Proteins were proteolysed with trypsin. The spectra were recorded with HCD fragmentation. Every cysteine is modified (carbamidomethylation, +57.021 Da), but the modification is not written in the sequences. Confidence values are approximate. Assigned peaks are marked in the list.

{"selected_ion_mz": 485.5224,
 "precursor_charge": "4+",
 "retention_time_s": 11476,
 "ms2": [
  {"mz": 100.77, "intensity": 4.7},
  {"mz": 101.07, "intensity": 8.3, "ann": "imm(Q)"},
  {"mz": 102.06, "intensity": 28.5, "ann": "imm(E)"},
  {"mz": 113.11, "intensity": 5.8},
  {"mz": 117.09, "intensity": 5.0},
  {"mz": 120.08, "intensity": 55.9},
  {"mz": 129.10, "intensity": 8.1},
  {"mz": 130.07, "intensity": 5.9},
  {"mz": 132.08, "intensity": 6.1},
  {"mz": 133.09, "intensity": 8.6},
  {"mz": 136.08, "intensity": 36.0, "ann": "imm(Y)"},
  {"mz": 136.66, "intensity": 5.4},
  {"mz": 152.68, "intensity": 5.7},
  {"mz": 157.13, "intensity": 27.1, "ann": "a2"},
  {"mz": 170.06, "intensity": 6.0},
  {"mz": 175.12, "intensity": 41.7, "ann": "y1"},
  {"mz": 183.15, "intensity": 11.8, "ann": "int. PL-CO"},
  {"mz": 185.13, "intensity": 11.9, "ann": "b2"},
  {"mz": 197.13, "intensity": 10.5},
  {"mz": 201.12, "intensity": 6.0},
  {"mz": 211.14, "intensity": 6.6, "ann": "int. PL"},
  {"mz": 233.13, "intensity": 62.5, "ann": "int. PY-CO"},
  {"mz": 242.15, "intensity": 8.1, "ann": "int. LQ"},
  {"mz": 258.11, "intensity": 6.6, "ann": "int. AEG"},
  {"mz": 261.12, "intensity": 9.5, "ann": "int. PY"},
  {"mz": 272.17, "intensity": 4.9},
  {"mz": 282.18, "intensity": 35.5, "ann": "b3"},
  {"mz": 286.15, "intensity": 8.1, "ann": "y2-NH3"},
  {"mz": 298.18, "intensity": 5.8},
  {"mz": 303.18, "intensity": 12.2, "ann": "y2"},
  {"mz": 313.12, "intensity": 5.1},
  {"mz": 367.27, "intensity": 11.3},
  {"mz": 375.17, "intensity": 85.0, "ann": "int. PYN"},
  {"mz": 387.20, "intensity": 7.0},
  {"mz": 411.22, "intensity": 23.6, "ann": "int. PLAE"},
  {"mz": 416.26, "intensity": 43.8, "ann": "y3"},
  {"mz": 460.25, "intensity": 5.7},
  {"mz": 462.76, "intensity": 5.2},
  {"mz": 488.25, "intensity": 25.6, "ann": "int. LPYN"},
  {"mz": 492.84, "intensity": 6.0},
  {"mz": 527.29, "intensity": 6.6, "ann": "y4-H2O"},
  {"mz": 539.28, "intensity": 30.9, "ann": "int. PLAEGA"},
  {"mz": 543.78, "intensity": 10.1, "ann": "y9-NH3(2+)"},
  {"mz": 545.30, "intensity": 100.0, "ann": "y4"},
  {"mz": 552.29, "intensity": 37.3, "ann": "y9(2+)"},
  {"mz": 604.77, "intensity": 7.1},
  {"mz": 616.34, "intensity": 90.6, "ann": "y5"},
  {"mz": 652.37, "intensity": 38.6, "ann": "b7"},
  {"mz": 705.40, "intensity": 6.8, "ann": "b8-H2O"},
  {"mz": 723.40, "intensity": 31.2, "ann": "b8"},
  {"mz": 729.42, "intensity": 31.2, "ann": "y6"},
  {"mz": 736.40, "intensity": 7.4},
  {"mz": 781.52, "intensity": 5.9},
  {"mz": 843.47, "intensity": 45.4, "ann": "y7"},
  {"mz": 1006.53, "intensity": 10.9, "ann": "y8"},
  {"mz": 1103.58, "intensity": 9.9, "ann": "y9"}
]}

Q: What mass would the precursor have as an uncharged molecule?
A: Mass (neutral) 1938.060 Da, computed as (m/z − 1.00728) × 4.

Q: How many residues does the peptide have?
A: Its length is 18 residues.

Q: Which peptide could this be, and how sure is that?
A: IAPLAEGALPYNLAELQR [firm, 99%]

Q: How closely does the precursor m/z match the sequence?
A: Error in ppm: +1.6 (calculated m/z 485.5216).